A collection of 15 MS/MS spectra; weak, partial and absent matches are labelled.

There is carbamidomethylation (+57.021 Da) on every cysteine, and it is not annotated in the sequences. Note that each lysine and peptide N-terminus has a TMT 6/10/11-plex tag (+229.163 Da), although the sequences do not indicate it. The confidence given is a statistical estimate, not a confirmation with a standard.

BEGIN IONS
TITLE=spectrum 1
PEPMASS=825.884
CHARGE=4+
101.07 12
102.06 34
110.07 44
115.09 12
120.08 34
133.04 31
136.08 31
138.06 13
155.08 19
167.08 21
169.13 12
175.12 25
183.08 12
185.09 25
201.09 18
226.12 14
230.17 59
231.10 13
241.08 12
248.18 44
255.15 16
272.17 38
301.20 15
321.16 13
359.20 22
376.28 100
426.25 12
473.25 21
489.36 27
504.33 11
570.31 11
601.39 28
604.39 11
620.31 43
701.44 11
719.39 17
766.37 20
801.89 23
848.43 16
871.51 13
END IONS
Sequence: unknown

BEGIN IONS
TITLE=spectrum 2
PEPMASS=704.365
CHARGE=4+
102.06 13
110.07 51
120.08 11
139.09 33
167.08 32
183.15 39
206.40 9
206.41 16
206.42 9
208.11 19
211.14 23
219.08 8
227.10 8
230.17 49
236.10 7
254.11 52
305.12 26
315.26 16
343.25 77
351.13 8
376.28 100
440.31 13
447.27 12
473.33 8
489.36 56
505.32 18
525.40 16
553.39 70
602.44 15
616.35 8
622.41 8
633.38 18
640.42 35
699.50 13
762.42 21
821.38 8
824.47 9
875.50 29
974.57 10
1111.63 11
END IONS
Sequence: unknown

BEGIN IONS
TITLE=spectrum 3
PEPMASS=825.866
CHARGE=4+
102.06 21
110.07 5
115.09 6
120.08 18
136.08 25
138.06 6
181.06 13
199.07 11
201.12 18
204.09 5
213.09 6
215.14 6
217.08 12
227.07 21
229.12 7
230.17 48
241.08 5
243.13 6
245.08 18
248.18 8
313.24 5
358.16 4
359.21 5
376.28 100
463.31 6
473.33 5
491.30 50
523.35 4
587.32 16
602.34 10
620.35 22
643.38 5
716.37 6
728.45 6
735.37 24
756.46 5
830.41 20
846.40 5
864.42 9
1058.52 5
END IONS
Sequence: none found

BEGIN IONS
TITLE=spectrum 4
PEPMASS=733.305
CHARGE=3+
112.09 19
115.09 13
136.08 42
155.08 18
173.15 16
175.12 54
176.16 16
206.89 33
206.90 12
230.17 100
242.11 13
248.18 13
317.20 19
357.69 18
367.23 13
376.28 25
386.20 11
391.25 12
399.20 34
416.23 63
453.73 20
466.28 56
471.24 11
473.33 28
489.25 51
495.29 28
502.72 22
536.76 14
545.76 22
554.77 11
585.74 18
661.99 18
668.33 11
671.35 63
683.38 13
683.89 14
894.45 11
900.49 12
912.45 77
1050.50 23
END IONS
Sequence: unidentified

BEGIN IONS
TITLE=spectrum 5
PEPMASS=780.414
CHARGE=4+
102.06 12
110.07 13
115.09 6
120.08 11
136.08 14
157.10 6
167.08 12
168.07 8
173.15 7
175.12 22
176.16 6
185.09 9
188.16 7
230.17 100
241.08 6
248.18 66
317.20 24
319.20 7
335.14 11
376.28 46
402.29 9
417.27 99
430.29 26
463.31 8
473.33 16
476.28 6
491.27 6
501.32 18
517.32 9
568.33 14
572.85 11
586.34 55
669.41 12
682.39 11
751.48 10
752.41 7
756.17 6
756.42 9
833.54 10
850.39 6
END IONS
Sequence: none found

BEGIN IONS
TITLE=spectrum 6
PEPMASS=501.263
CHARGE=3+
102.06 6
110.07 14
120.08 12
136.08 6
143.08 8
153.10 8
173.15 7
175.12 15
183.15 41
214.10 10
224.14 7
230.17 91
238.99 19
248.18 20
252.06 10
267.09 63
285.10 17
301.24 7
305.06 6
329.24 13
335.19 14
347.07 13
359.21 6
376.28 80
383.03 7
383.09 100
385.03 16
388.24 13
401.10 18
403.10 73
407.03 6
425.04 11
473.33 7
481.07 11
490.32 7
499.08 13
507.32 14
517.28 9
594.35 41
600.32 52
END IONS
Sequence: ETGT[Phospho]PISMK (good)
Modified residues: phosphorylation on T4; Explained intensity: 34%; Bond coverage: 5 of 8
Marked peaks: imm(E) = 102.06, whole tag = 230.17, b1 = 359.21, y1 = 376.28, y2 = 507.32, b3 = 517.28, y3 = 594.35, b4-H3PO4 = 600.32

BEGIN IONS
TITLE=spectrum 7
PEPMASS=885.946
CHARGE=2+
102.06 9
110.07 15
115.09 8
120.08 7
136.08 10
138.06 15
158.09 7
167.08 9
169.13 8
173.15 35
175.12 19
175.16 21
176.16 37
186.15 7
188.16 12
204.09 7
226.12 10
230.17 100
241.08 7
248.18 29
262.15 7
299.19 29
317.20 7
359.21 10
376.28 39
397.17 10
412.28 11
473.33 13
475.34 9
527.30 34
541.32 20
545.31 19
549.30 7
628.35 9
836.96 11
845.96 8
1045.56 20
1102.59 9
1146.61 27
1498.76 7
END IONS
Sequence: S[Phospho]LDTPQSLASLSSR (good)
Modified residues: phosphorylation on S1; Explained intensity: 39%; Bond coverage: 6 of 13
Marked peaks: y1-NH3 = 158.09, y1 = 175.12, whole tag = 230.17, y2 = 262.15, b1 = 397.17, b2-H3PO4 = 412.28, b3-H3PO4 = 527.30, y5 = 549.30, b4-H3PO4 = 628.35, precursor-H3PO4^2 = 836.96, y10 = 1045.56, y11 = 1146.61

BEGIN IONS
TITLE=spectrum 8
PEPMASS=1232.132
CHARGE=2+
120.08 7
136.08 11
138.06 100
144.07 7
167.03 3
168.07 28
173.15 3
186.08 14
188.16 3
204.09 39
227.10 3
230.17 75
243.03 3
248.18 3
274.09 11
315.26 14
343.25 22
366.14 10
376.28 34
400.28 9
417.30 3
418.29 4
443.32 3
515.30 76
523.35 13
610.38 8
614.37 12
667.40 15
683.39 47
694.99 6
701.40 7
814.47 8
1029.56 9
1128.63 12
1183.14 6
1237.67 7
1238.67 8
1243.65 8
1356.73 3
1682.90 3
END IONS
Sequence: LGDVS[Phospho]PTQIDVSQFGSFK (good); or LGDVSPT[Phospho]QIDVSQFGSFK (speculative)
Positional isomers that this scan does not fully resolve.
Modified residues: phosphorylation on S5; Explained intensity: 60%; Bond coverage: 13 of 17
Marked peaks (top candidate): imm(F) = 120.08, whole tag = 230.17, a1 = 315.26, b1 = 343.25, y1 = 376.28, b2 = 400.28, b3 = 515.30, y2 = 523.35, y3 = 610.38, b4 = 614.37, y4 = 667.40, b5-H3PO4 = 683.39, y5 = 814.47, y7 = 1029.56, y8 = 1128.63, precursor-H3PO4^2 = 1183.14, b10-H3PO4 = 1237.67, b10-H3PO4 iso1 = 1238.67, y9 = 1243.65, y13 = 1682.90

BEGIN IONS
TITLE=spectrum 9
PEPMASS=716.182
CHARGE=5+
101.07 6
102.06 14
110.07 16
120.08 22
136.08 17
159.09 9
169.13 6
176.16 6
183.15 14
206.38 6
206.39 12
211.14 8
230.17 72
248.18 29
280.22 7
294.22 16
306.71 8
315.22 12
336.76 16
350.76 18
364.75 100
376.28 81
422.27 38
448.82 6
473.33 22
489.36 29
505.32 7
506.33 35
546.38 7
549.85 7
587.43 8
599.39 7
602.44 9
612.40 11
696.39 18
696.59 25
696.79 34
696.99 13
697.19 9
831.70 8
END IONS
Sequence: unidentified

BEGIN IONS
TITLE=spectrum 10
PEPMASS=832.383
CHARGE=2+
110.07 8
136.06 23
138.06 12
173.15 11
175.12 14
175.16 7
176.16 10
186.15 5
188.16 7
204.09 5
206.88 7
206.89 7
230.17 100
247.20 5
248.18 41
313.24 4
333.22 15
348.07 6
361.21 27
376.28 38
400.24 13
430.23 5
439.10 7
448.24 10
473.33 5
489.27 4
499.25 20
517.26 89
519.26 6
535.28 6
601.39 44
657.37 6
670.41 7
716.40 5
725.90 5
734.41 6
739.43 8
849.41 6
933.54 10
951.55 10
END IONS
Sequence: MSS[Phospho]PPSS[Phospho]PQK (fair); or MSSPPS[Phospho]S[Phospho]PQK (speculative)
Positional isomers that this scan does not fully resolve.
Marked peaks (top candidate): whole tag = 230.17, a1 = 333.22, b1 = 361.21, y1 = 376.28, b2-H2O = 430.23, b2 = 448.24, b3-H3PO4 = 517.26, y3 = 601.39, y4-H3PO4 = 670.41, y7-H3PO4 = 951.55

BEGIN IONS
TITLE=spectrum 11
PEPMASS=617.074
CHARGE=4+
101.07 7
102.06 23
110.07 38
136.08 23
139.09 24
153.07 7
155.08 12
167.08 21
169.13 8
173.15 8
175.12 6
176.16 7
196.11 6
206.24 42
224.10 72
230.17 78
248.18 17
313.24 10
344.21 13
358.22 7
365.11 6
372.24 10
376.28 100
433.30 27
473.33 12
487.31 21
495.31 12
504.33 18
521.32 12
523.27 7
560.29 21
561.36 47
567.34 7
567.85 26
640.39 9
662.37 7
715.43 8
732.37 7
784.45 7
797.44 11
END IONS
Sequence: no confident match

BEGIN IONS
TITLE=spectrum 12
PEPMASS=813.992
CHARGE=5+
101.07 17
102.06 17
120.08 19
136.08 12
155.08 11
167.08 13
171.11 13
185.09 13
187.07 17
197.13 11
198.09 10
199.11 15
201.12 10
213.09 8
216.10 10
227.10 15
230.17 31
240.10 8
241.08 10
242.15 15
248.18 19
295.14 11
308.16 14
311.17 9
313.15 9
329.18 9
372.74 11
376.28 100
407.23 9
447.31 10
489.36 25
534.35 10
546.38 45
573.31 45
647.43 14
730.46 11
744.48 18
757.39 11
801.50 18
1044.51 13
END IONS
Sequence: none found

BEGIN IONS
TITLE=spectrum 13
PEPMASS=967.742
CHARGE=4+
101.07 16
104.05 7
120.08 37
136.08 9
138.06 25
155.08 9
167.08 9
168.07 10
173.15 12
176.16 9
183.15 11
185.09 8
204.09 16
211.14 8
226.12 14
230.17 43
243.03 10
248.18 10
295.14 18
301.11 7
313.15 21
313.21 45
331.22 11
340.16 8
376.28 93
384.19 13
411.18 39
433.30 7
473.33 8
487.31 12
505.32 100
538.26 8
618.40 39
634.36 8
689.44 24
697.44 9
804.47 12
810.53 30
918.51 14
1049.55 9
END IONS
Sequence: unassigned

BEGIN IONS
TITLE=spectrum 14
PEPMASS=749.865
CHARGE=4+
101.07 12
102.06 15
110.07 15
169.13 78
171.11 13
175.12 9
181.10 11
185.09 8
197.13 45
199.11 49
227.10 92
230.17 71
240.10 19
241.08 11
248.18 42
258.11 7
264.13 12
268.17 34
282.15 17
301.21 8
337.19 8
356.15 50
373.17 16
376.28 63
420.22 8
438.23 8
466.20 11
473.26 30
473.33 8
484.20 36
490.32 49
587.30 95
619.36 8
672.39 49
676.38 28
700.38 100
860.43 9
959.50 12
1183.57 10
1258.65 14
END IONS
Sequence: no peptide assigned

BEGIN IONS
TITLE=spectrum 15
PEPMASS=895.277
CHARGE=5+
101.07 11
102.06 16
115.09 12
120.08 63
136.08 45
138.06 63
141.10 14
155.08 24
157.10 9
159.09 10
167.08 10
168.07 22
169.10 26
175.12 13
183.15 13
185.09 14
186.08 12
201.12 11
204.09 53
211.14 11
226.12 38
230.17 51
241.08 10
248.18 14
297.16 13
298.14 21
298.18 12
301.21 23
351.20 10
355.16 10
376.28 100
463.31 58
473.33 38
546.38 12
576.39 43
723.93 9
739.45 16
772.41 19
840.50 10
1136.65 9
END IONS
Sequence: unidentified

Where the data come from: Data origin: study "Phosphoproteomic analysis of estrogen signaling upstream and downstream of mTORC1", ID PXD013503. Sample source (organism): Homo sapiens. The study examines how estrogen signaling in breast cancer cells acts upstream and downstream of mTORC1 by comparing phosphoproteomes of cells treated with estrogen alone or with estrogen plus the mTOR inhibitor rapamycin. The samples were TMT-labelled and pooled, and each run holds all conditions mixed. Analysis was carried out on Q Exactive.